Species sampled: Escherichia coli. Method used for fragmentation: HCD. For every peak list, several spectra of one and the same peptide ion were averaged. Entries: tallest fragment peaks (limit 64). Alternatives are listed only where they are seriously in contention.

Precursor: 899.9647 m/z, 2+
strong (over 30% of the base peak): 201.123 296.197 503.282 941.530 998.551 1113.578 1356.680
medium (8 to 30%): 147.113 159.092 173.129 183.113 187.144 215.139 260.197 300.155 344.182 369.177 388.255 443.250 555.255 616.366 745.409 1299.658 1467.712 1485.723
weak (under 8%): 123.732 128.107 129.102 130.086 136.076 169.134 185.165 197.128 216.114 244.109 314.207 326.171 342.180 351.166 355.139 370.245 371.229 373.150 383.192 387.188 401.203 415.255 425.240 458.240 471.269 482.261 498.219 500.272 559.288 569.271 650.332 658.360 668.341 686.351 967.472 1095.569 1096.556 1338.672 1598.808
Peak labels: 1113.578 [y10], 998.551 [y9], 1356.680 [y12], 296.197 [b3-18], 941.530 [y8], 201.123 [b2], 503.282 [y4], 745.409 [y6], 1299.658 [y11], 616.366 [y5], 1485.723 [y13], 215.139 [int(TI)], 159.092 [imm. W], 183.113 [b2-18], 187.144 [int(TI-28)], 173.129 [a2], 300.155 [int(IEG)], 388.255 [y3], 147.113 [y1], 443.250 [b4], 344.182 [int(TIE)], 369.177 [int(N(+0.98)GPV)], 1467.712 [y13-18], 260.197 [y2], 482.261 [b5-18], 668.341 [b6-18], 1096.556 [y10-17], 244.109 [int(GW)], 1095.569 [y10-18], 371.229 [y3-17], 658.360 [a6], 129.102 [y1-18], 373.150 [int(EGW)], 415.255 [a4], 401.203 [int(TIEG)], 314.207 [b3], 650.332 [y11^2], 383.192 [int(GPVE)], 500.272 [b5], 130.086 [y1-17], 686.351 [b6], 326.171 [int(PVE)], 197.128 [int(PV)], 1338.672 [y12-18], 370.245 [y3-18], 355.139 [int(EGW-18)], 1598.808 [y14], 216.114 [int(GW-28)], 169.134 [int(PV-28)], 425.240 [b4-18], 471.269 [y8^2]
Likeliest peptide: VTIEGWN(+0.98)GPVEIDQIK [99%]
Mods: deamidation on N7
Explained intensity: 92%
Cleavages seen: 13 of 15
From protein: Uracil phosphoribosyltransferase (upp, P0A8F0)
Residues the ladder does not order: V1-T2, P9-V10